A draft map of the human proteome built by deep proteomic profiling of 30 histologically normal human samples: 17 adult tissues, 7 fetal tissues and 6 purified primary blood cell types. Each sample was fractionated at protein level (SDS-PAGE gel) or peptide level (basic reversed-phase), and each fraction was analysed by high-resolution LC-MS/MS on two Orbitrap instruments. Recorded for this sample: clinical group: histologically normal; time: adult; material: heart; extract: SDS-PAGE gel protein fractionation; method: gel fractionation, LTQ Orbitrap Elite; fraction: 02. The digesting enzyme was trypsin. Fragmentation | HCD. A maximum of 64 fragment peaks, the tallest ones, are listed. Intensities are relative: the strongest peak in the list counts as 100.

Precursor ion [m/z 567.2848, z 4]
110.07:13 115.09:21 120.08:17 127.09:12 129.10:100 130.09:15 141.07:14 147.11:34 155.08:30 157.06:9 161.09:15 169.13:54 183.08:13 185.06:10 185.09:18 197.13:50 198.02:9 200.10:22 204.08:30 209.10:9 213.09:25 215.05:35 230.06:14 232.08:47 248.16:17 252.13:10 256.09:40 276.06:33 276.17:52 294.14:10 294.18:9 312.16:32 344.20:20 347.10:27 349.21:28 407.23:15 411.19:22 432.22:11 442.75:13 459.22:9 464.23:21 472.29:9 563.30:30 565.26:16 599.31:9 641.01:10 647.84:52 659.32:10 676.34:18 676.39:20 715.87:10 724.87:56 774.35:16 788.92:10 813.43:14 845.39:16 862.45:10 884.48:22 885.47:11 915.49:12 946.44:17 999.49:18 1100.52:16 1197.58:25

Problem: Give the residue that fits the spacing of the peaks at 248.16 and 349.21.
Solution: Observed 101.05, residue mass 101.05, matched to threonine (T).

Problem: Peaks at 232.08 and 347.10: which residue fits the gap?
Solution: The two peaks differ by 115.02; this matches aspartate (D), residue mass 115.03.

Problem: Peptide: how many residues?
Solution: The peptide has 21 residues.

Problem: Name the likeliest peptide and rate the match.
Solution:
- AC(+57.02)DPVFKPGPPTN(+0.98)AHIVDTTK	confident

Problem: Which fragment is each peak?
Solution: 147.11 [y1]; 248.16 [y2]; 349.21 [y3]; 464.23 [y4]; 563.30 [y5]; 676.39 [y6]; 407.23 [y7++]; 884.48 [y8]; 442.75 [y8++]; 599.31 [y11++]; 647.84 [y12++]; 432.22 [y12+++]; 676.34 [y13++]; 724.87 [y14++]; 788.92 [y15++]; 862.45 [y16++]; 232.08 [b2]; 347.10 [b3]; 129.10 [y1-H2O]; 130.09 [y1-NH3]; 715.87 [y14-H2O++]; 204.08 [a2]; 252.13 [internal-PGP]; 312.16 [internal-DPV]; 344.20 [internal-PVF]; 411.19 [internal-PPTN(+0.98)]; 459.22 [internal-DPVF]; 472.29 [internal-PVFK]; 565.26 [internal-PGPPTN(+0.98)]; 110.07 [immonium H]; 120.08 [immonium F]

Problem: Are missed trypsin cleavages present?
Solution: None.

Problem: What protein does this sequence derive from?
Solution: Titin (TTN, Q8WZ42), residues 24840 to 24860.